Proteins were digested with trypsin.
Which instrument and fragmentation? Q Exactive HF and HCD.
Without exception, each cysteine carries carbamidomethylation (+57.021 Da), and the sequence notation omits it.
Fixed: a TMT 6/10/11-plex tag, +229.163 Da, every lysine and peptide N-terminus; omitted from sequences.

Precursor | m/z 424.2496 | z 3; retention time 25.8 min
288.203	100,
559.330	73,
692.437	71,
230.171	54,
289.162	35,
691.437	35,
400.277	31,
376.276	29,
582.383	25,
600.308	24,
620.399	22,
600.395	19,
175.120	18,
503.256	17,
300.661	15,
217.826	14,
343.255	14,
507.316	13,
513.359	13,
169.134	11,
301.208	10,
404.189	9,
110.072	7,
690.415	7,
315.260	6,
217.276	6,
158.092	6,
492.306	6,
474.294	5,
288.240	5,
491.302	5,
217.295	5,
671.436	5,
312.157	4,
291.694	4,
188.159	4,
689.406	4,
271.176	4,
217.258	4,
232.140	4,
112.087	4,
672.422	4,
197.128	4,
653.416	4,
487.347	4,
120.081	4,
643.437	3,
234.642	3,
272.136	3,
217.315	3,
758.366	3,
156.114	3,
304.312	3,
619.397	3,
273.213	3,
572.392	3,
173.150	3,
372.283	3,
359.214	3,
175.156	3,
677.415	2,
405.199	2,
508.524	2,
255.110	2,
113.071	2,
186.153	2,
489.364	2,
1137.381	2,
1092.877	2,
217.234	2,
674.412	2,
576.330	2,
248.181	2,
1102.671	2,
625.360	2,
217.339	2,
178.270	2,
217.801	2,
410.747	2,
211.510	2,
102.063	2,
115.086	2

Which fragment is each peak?
y1 (175.120), y2 (289.162), y3 (404.189), y4 (503.256), y5 (600.308), y5 2+ (300.661), y7 (758.366), b1 (301.208), b2 (400.277), b3 (513.359), b4 (600.395), b5 (671.436), y1-NH3 (158.092), y2-NH3 (272.136), b4-H2O (582.383), b5-H2O (653.416), a1 (273.213), a2 (372.283), a5 (643.437), int. PVD (312.157), imm. R-NH3 (112.087), cleaved tag (230.171)

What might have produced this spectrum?
AVISAPVDNR (secure)

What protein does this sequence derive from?
Secretogranin-1 (Chgb, O35314), residues 17 to 26.

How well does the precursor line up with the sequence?
The deviation from the calculated m/z of 424.2487 is +2.0 ppm.

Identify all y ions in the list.
y1, y2, y3, y4, y5 and y7.